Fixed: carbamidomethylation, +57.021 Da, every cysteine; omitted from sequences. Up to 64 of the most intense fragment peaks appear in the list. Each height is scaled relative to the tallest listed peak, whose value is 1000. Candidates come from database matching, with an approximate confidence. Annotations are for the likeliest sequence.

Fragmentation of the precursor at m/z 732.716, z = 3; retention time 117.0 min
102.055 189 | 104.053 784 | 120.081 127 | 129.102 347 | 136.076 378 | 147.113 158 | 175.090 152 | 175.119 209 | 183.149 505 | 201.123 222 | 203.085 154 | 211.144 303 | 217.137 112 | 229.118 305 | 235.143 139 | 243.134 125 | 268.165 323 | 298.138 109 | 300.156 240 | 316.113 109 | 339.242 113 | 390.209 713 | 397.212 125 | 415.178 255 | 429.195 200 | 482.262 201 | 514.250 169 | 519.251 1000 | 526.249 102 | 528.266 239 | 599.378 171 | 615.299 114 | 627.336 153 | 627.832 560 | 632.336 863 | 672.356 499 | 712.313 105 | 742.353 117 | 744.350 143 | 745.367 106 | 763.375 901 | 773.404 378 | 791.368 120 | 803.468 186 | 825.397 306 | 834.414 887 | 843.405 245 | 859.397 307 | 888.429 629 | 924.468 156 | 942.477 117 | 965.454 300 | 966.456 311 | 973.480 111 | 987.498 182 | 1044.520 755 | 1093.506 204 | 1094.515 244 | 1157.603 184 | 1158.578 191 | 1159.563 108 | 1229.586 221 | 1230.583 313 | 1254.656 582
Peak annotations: 147.113 is y1; 672.356 is y6; 773.404 is y7; 888.429 is y8; 987.498 is y9; 1044.520 is y10; 1157.603 is y11; 1254.656 is y12; 627.832 is y12++; 229.118 is b2; 300.156 is b3; 429.195 is b4; 528.266 is b5; 627.336 is b6; 843.405 is b8; 942.477 is b9; 129.102 is y1-H2O; 514.250 is y10-NH3++; 825.397 is b8-H2O; 924.468 is b9-H2O; 201.123 is a2; 268.165 is int(PLG); 316.113 is int(DAE); 482.262 is int(PLGVD); 526.249 is int(PADLE); 102.055 is imm E
First choice: IDAEVVDTVPLGVDTPADLEK
P(correct): 99%
PTMs: none
Molecular formula: C96H158N22O36
Cleavages seen: 14 of 20
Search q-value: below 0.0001
Source protein: 3-deoxy-manno-octulosonate cytidylyltransferase (kdsB, Q1MN23)
Taxon: Rhizobium johnstonii
Measured neutral mass: 2195.126 Da
Stretches of unproven order: I1-D2, D7-T8, P16-E20

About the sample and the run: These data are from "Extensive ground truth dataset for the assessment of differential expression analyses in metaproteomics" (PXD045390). Proteolytic enzyme: trypsin. The peptide ions were fragmented by HCD; the mass spectrometer was Orbitrap Exploris 480.